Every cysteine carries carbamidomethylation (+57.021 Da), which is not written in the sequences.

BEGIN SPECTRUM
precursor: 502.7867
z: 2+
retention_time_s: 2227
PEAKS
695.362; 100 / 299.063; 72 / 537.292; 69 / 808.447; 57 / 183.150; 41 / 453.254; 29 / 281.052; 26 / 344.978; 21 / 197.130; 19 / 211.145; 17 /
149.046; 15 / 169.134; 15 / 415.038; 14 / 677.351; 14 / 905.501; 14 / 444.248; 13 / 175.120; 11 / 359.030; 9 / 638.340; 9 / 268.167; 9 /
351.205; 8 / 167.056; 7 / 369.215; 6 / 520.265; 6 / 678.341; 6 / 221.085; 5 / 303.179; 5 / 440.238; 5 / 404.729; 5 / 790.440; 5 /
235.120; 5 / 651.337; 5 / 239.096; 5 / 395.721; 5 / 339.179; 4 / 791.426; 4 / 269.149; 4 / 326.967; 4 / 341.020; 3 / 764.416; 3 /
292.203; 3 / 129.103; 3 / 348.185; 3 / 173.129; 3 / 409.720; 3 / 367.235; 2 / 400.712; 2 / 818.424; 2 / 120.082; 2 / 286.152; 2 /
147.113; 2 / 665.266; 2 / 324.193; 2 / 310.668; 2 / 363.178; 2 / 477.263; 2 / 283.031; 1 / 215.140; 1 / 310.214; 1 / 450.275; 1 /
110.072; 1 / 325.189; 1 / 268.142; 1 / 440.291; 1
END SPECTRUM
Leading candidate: VPLGTPHQR
Certainty: 99%
Modified residues: none
Share of listed intensity explained: 69%
From protein: Stabilizer of axonemal microtubules 5 (SAXO5, Q8NA69)
Protein positions: 475-483
Species: Homo sapiens
Neutral mass: 1003.559 Da
Order taken from the database: none
Fragment ions: {"175.120": "y1 +R", "303.179": "y2 +Q", "440.238": "y3 +H", "537.292": "y4 +P", "269.149": "y4^2", "638.340": "y5 +T", "695.362": "y6 +G", "348.185": "y6^2", "808.447": "y7 +L", "404.729": "y7^2", "905.501": "y8 +P", "453.254": "y8^2", "197.130": "b2 +VP", "310.214": "b3 +L", "367.235": "b4 +G", "286.152": "y2-NH3", "520.265": "y4-NH3", "310.668": "y5-H2O^2", "677.351": "y6-H2O", "678.341": "y6-NH3", "339.179": "y6-H2O^2", "790.440": "y7-H2O", "791.426": "y7-NH3", "395.721": "y7-H2O^2", "444.248": "y8-H2O^2", "292.203": "b3-H2O", "450.275": "b5-H2O", "169.134": "a2", "183.150": "int(PL-CO)", "211.145": "int(PL)", "235.120": "int(PH)", "268.167": "int(PLG)", "363.178": "int(PHQ)", "369.215": "int(PLGT)", "110.072": "imm H"}

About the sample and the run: Sample origin: Homo sapiens. Method used for fragmentation: HCD.